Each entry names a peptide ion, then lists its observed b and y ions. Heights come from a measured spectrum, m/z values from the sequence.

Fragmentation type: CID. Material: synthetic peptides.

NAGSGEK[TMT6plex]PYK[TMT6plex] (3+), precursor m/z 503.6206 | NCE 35
add_peak(186.087, 7) "b2"
add_peak(243.109, 2) "b3"
add_peak(318.700, 18) "y3^2+"
add_peak(330.141, 8) "b4"
add_peak(376.276, 13) "y1"
add_peak(387.162, 1) "b5"
add_peak(437.235, 97) "b7^2+"
add_peak(485.761, 6) "b8^2+"
add_peak(497.328, 15) "y4^2+"
add_peak(516.205, 3) "b6"
add_peak(539.339, 4) "y2"
add_peak(561.850, 7) "y5^2+"
add_peak(567.293, 3) "b9^2+"
add_peak(590.361, 31) "y6^2+"
add_peak(633.877, 20) "y7^2+"
add_peak(636.392, 100) "y3"
add_peak(662.387, 64) "y8^2+"
add_peak(873.463, 4) "b7"

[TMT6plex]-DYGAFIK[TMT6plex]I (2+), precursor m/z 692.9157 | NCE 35
add_peak(345.197, 24) "b1"
add_peak(489.360, 24) "y2"
add_peak(508.260, 11) "b2"
add_peak(520.821, 2) "y7^2+"
add_peak(565.282, 10) "b3"
add_peak(602.444, 15) "y3"
add_peak(627.368, 100) "b7^2+"
add_peak(636.319, 63) "b4"
add_peak(749.512, 14) "y4"
add_peak(783.387, 19) "b5"
add_peak(820.549, 8) "y5"
add_peak(877.571, 19) "y6"
add_peak(896.472, 16) "b6"
add_peak(1040.634, 23) "y7"

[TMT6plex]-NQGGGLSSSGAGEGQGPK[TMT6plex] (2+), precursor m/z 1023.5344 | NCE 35
add_peak(344.213, 17) "b1"
add_peak(376.276, 13) "y1"
add_peak(472.272, 27) "b2"
add_peak(473.328, 38) "y2"
add_peak(515.280, 1) "y9^2+"
add_peak(529.293, 18) "b3"
add_peak(530.350, 58) "y3"
add_peak(558.796, 1) "y10^2+"
add_peak(586.315, 13) "b4"
add_peak(643.336, 22) "b5"
add_peak(658.409, 6) "y4"
add_peak(715.430, 100) "y5"
add_peak(730.881, 2) "y14^2+"
add_peak(756.420, 52) "b6"
add_peak(787.902, 2) "y16^2+"
add_peak(843.452, 34) "b7"
add_peak(844.473, 18) "y6"
add_peak(851.932, 2) "y17^2+"
add_peak(901.494, 45) "y7"
add_peak(930.484, 27) "b8"
add_peak(972.531, 17) "y8"
add_peak(1029.553, 14) "y9"
add_peak(1074.538, 16) "b10"
add_peak(1116.585, 28) "y10"
add_peak(1145.575, 37) "b11"
add_peak(1202.596, 16) "b12"
add_peak(1203.617, 37) "y11"
add_peak(1290.649, 51) "y12"
add_peak(1331.639, 79) "b13"
add_peak(1388.660, 10) "b14"
add_peak(1403.733, 9) "y13"
add_peak(1460.754, 11) "y14"
add_peak(1516.719, 54) "b15"
add_peak(1517.776, 34) "y15"
add_peak(1573.740, 34) "b16"
add_peak(1574.797, 42) "y16"
add_peak(1670.793, 4) "b17"
add_peak(1702.856, 9) "y17"

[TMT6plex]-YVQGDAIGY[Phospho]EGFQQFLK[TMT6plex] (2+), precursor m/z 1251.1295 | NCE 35
add_peak(376.276, 10) "y1"
add_peak(393.234, 9) "b1"
add_peak(489.360, 7) "y2"
add_peak(492.302, 13) "b2"
add_peak(620.361, 18) "b3"
add_peak(636.428, 10) "y3"
add_peak(677.382, 6) "b4"
add_peak(764.487, 9) "y4"
add_peak(792.409, 100) "b5"
add_peak(863.446, 30) "b6"
add_peak(892.545, 9) "y5"
add_peak(976.530, 42) "b7"
add_peak(1005.482, 2) "y15^2+"
add_peak(1033.552, 10) "b8"
add_peak(1039.614, 6) "y6"
add_peak(1096.635, 30) "y7"
add_peak(1225.678, 14) "y8"
add_peak(1276.581, 8) "b9"
add_peak(1405.624, 16) "b10"
add_peak(1462.645, 3) "b11"
add_peak(1468.708, 7) "y9"
add_peak(1525.729, 36) "y10"
add_peak(1609.714, 6) "b12"
add_peak(1638.813, 10) "y11"
add_peak(1709.850, 53) "y12"
add_peak(1737.772, 7) "b13"
add_peak(1824.877, 3) "y13"
add_peak(1865.831, 7) "b14"
add_peak(1881.899, 9) "y14"